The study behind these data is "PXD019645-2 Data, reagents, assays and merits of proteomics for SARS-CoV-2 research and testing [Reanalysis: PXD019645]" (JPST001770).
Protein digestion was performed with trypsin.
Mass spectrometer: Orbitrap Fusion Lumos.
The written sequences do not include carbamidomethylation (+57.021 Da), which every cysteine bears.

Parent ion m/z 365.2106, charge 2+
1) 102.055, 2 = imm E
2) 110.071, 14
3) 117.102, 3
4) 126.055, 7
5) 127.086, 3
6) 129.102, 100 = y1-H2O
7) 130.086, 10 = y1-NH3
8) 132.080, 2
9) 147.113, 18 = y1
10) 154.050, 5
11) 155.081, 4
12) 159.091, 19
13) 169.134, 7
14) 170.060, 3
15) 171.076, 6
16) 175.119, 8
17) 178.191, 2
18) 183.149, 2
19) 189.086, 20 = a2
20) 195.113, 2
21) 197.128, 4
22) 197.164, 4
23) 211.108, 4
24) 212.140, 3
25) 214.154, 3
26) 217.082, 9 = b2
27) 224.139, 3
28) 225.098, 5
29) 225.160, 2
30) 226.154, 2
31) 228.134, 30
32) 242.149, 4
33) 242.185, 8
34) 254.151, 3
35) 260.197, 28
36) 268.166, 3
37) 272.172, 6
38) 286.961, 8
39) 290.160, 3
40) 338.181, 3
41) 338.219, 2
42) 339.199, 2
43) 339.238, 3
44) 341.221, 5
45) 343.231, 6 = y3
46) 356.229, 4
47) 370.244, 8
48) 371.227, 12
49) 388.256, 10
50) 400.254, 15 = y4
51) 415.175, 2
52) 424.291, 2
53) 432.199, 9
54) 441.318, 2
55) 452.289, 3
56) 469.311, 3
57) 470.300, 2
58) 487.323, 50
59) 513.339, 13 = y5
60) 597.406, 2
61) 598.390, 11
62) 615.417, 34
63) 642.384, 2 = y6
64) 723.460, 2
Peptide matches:
1) SELGPVK: near certain, 98%
Chemical formula: C32H56N8O11
Calculated mass: 728.4069 Da
Error: -0.3 ppm
Explained intensity: 34%
Observed mass: 728.407 Da